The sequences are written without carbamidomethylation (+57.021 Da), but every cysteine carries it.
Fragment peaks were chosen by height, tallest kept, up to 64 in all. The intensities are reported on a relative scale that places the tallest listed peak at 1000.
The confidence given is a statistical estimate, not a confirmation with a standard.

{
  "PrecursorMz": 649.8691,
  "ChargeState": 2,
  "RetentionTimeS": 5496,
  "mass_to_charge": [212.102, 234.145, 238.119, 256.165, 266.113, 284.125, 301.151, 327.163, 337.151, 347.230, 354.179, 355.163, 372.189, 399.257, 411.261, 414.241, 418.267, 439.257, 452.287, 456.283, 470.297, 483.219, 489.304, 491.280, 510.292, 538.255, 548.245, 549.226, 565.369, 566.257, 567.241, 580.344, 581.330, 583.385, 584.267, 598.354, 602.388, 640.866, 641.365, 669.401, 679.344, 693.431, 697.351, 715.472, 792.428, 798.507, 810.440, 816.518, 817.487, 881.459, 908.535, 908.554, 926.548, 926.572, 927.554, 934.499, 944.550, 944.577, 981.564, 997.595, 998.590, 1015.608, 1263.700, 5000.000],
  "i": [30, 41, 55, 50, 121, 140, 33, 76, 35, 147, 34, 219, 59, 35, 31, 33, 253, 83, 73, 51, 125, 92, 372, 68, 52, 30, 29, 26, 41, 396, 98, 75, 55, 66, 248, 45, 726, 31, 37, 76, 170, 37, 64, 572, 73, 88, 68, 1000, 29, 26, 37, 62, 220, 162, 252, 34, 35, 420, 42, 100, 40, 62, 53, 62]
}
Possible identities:
1. (-17.03)-QTAAQTILAALSK, high, 99%
Mods: cyclisation to pyroglutamate on the N-terminus; Calculated monoisotopic mass: 1297.7242 Da; Intensity explained: 78%; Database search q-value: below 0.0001; Stretches of unproven order: Q1-A3, S12-K13
Interpreted peaks:
y2: 234.15
LAA internal: 256.17
b3-H2O: 266.11
b3: 284.13
AQT internal: 301.15
b4-H2O: 337.15
y3: 347.23
b4: 355.16
TAAQ internal: 372.19
y4: 418.27
QTIL internal: 456.28
b5: 483.22
y5: 489.30
b6-H2O: 566.26
b6-NH3: 567.24
b6: 584.27
y6: 602.39
p-H2O++: 640.87
p-NH3++: 641.37
b7-H2O: 679.34
b7: 697.35
y7: 715.47
b8-H2O: 792.43
y8-H2O: 798.51
b8: 810.44
y8: 816.52
y9-H2O: 926.57
y9-NH3: 927.55
b10-H2O: 934.50
y9: 944.58
y10-H2O: 997.60
y10-NH3: 998.59
y10: 1015.61

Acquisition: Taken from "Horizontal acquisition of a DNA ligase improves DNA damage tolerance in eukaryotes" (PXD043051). Taxon: Adineta vaga. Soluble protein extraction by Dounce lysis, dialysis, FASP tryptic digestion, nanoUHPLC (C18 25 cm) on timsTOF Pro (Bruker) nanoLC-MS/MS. Conditions of this sample: material: whole animal soluble protein extract. Protein digestion was performed with trypsin. Spectrometer: timsTOF Pro.